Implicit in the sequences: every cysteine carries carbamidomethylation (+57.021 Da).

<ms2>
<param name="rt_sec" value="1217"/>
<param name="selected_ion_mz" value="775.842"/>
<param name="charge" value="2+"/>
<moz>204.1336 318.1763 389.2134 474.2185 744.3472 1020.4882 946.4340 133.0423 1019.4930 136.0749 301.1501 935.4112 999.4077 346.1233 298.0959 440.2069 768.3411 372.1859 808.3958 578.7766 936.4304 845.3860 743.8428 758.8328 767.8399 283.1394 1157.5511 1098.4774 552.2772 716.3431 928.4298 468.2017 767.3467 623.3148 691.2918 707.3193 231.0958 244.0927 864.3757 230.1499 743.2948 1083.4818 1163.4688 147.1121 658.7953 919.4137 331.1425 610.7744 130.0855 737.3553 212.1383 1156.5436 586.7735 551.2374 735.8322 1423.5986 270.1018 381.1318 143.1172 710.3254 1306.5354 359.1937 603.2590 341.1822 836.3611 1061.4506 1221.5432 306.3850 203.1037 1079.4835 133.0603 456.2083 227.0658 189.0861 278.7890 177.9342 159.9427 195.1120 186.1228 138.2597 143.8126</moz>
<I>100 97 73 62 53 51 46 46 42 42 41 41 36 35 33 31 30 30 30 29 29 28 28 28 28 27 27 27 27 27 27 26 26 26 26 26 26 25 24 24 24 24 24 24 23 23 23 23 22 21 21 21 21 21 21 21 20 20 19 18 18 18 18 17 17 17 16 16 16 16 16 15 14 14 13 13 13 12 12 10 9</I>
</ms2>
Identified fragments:
* 147.1121 = y1 +K
* 204.1336 = y2 +G
* 318.1763 = y3 +N
* 389.2134 = y4 +A
* 552.2772 = y5 +Y
* 623.3148 = y6 +A
* 737.3553 = y7 +N
* 808.3958 = y8 +A
* 1083.4818 = y10 +M[+15.9949]Q
* 610.7744 = y11++ +H
* 331.1425 = b3 +GIC
* 468.2017 = b4 +H
* 743.2948 = b6 +M[+15.9949]Q
* 999.4077 = b9 +ANA
* 130.0855 = y1-NH3
* 186.1228 = y2-H2O
* 301.1501 = y3-NH3
* 372.1859 = y4-NH3
* 919.4137 = y9-NH3
* 1019.4930 = y10-CH4SO
* 1156.5436 = y11-CH4SO
* 578.7766 = y11-CH4SO++
* 551.2374 = b5-CH4SO
* 864.3757 = b8-CH4SO
* 935.4112 = b9-CH4SO
* 1098.4774 = b10-CH4SO
* 143.1172 = a2
* 440.2069 = a4
* 743.8428 = precursor-CH4SO++
* 133.0423 = imm C(cam)
* 136.0749 = imm Y
* 1020.4882 = y10-CH4SO M+1
* 1157.5511 = y11-CH4SO M+1
Proposed peptide: GICHM[+15.9949]QANAYANGK
Confidence: 99%
Formula: C63H99N21O21S2
Theoretical neutral mass: 1549.6766 Da
Backbone bonds with an ion: 10 of 13
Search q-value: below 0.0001
Protein: Multifunctional fusion protein (fabZ, A5FFU1)
Residues: 437-450
Residues the ladder does not order: G1-C3, M5-Q6
Likely co-fragmented peptide: KTEDLEETKDTEN (2+), giving y1 133.0603, b2 230.1499, b3 359.1937, b4 474.2185, y6 707.3193, b6 716.3431, y7 836.3611, b7 845.3860, b8 946.4340, y12 1423.5986

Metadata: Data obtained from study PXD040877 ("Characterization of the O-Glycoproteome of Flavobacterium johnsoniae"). The biological source of the sample is Flavobacterium johnsoniae UW101. Sample details: strain: UW101; extract: SDS-PAGE gel bands, trypsin digest. Digestion protease: trypsin. What were the spectra measured on? Orbitrap Fusion Lumos.